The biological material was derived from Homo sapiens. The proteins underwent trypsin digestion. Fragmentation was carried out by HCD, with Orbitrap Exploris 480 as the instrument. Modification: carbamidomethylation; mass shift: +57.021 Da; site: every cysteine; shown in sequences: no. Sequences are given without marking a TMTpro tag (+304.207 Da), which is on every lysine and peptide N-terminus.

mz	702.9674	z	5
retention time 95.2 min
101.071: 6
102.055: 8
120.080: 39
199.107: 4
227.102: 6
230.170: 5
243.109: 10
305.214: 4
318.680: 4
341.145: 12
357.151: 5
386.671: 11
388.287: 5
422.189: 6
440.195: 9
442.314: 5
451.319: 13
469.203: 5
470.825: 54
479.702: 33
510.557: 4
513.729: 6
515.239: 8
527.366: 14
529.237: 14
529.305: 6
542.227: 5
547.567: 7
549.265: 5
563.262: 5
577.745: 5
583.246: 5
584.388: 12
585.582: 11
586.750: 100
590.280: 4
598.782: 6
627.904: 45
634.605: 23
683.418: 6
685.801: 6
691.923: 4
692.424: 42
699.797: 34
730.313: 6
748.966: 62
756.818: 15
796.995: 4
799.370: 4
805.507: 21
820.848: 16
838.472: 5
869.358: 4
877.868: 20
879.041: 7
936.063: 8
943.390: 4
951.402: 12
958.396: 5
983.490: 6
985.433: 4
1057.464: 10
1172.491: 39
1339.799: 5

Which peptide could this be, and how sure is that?
SHY(+79.97)ADVDPENQNFLLESNLGKK (99%)

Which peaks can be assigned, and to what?
451.319  y1
442.314  y2 2+
470.825  y3 2+
527.366  y4 2+
584.388  y5 2+
627.904  y6 2+
692.424  y7 2+
748.966  y8 2+
805.507  y9 2+
879.041  y10 2+
936.063  y11 2+
529.305  b2
386.671  b3 2+
422.189  b4 2+
958.396  b5
479.702  b5 2+
1057.464  b6
529.237  b6 2+
1172.491  b7
586.750  b7 2+
699.797  b9 2+
756.818  b10 2+
820.848  b11 2+
877.868  b12 2+
951.402  b13 2+
683.418  y7-H2O 2+
796.995  y9-NH3 2+
577.745  b7-H2O 2+
869.358  b12-NH3 2+
199.107  int PE-CO
227.102  int PE
243.109  int NQ
341.145  int PEN
357.151  int NQN
469.203  int PENQ
583.246  int PENQN
730.313  int PENQNF
101.071  imm. Q
102.055  imm. E
120.080  imm. F
305.214  whole tag